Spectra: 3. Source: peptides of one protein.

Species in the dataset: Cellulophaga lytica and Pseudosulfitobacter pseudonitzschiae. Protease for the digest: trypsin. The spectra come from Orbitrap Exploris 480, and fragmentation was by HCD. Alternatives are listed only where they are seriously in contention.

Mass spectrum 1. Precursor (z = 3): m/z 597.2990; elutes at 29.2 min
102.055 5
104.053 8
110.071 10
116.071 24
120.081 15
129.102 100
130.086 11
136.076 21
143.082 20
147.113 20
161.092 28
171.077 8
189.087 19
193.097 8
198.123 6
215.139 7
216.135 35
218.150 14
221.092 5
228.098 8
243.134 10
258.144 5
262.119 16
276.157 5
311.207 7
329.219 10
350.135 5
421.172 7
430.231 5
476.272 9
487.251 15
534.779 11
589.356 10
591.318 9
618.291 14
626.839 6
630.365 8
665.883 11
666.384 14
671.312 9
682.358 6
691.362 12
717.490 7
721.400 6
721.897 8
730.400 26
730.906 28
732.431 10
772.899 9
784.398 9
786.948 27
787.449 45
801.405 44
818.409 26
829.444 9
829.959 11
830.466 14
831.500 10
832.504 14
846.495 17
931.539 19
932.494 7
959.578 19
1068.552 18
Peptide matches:
1) STGYEALHITVMGPDAK, 0.99
Assigned peaks:
102.06 → E immonium
104.05 → M immonium
110.07 → H immonium
129.10 → y1-18
130.09 → y1-17
136.08 → Y immonium
147.11 → y1
161.09 → a2
171.08 → b2-18
189.09 → b2
218.15 → y2
228.10 → b3-18
350.14 → int. GYE
421.17 → int. GYEA
430.23 → y4
487.25 → y5
534.78 → y10(2+)
591.32 → y11(2+)
618.29 → y6
626.84 → y12(2+)
682.36 → y13-18(2+)
691.36 → y13(2+)
772.90 → y14(2+)
801.41 → y15(2+)
818.41 → y8
1068.55 → y10
Another precursor seems to contribute: SKIEASNVLEKLSLEK, charge 3, m/z 596.68; its peaks: b2 216.14, y2 276.16, b3 329.22, y4 476.27, y5 589.36, b8 829.44, y7 846.50, y8 959.58

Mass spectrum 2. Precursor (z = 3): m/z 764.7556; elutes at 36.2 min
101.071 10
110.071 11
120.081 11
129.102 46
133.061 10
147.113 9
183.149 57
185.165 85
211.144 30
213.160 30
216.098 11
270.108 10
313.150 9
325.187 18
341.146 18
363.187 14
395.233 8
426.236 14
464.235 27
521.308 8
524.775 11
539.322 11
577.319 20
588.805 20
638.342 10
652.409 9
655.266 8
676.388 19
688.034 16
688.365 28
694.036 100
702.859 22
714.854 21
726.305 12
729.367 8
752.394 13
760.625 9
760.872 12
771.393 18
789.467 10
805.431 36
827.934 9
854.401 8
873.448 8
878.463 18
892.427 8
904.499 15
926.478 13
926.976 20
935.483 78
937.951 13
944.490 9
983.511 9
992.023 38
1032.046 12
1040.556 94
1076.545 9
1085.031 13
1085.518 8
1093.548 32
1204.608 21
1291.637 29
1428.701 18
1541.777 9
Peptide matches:
1) LVPLNTILHSGDQVEVITSEK, 0.99
Assigned peaks:
101.07 → Q immonium
110.07 → H immonium
129.10 → y1-18
147.11 → y1
183.15 → int. PL-28
185.17 → a2
211.14 → int. PL
213.16 → b2
216.10 → int. NT
325.19 → int. PLN
363.19 → y3
426.24 → int. PLNT
464.24 → y4
539.32 → int. PLNTI
577.32 → y5
676.39 → y6
694.04 → y19(3+)
714.85 → y13(2+)
771.39 → y14(2+)
805.43 → y7
827.93 → y15(2+)
878.46 → y16(2+)
904.50 → y8
926.48 → y17-18(2+)
926.98 → y17-17(2+)
935.48 → y17(2+)
983.51 → y18-17(2+)
992.02 → y18(2+)
1032.05 → y19-17(2+)
1040.56 → y19(2+)
1204.61 → y11
1291.64 → y12
1428.70 → y13
1541.78 → y14

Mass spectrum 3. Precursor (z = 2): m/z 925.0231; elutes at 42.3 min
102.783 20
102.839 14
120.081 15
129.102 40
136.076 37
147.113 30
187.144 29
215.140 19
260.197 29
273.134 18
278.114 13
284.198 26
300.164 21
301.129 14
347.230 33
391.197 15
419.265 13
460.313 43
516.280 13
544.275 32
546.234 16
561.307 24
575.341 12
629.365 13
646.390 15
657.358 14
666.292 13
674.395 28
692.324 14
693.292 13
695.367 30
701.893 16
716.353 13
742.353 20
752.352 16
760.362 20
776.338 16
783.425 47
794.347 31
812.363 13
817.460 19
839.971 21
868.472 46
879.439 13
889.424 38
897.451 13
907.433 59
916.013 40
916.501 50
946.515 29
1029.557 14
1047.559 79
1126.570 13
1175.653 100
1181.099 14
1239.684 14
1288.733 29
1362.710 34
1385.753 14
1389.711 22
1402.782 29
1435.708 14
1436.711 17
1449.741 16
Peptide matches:
1) IGLYNIKTELEDLSLK, 0.99
Assigned peaks:
129.10 → y1-18
136.08 → Y immonium
147.11 → y1
260.20 → y2
278.11 → int. YN
284.20 → b3
347.23 → y3
391.20 → int. LYN
460.31 → y4
544.28 → b5-17
561.31 → b5
575.34 → y5
646.39 → a6
657.36 → b6-17
674.40 → b6
695.37 → b12(2+)
701.89 → y12(2+)
783.43 → y13(2+)
817.46 → y7
839.97 → y14(2+)
868.47 → y15(2+)
916.01 → precursor-18(2+)
916.50 → precursor-17(2+)
946.52 → y8
1029.56 → y9-18
1047.56 → y9
1175.65 → y10
1288.73 → y11
1385.75 → y12-17
1389.71 → b12
1402.78 → y12

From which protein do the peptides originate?
(P)ppGpp synthetase I, SpoT/RelA (Celly_0277, F0RH74, Cellulophaga lytica).

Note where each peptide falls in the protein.
IGLYNIKTELEDLSLK (187-202), STGYEALHITVMGPDAK (319-335), LVPLNTILHSGDQVEVITSEK (446-466).

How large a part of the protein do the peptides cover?
Together they cover 54 out of 734 residues (7%).